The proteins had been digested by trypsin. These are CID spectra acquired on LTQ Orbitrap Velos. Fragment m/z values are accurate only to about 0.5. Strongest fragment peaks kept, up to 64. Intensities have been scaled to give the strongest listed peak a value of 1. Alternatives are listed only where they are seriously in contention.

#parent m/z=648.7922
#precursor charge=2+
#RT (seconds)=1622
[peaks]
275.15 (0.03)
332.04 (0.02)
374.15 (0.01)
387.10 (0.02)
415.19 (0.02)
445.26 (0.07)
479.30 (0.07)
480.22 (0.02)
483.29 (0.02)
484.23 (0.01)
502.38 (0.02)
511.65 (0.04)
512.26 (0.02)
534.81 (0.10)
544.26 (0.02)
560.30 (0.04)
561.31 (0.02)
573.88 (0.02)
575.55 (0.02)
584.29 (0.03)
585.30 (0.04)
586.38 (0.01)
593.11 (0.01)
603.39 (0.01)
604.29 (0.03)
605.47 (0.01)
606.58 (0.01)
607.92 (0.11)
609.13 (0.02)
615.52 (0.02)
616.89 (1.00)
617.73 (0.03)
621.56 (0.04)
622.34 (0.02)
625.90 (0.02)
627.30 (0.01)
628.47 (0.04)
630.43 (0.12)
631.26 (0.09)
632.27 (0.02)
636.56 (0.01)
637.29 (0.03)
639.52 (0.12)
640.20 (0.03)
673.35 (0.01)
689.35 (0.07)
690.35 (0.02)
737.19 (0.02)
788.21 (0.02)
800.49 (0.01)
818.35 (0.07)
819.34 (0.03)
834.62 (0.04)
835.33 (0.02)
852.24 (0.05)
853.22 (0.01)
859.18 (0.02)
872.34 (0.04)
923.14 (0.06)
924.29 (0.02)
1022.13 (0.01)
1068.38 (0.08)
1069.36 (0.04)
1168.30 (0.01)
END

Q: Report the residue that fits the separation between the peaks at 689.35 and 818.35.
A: The match is glutamate (E): gap 129.00, residue mass 129.04.

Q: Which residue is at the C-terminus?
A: K, lysine.

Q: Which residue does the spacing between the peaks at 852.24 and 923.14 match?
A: A difference of 70.90 is observed; it matches alanine (A), residue mass 71.04.

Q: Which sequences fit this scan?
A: [-17.0265]-QYGM[+15.9949]EEDAVKK
Est. probability: 99%

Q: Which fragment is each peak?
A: y4 = 445.26, y8²⁺ = 483.29, y5 = 560.30, y5 iso1 = 561.31, y10-H2O²⁺ = 584.29, precursor-H2O²⁺ = 639.52, y6 = 689.35, y6 iso1 = 690.35, y7 = 818.35, y7 iso1 = 819.34, b7 = 852.24, b7 iso1 = 853.22, b8 = 923.14, b8 iso1 = 924.29

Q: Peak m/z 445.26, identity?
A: The peak at m/z 445.26 comes from y4, that is, the last 4 residues (AVKK), charge 1+.

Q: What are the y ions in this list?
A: y4, y5, y6, y7 and y8.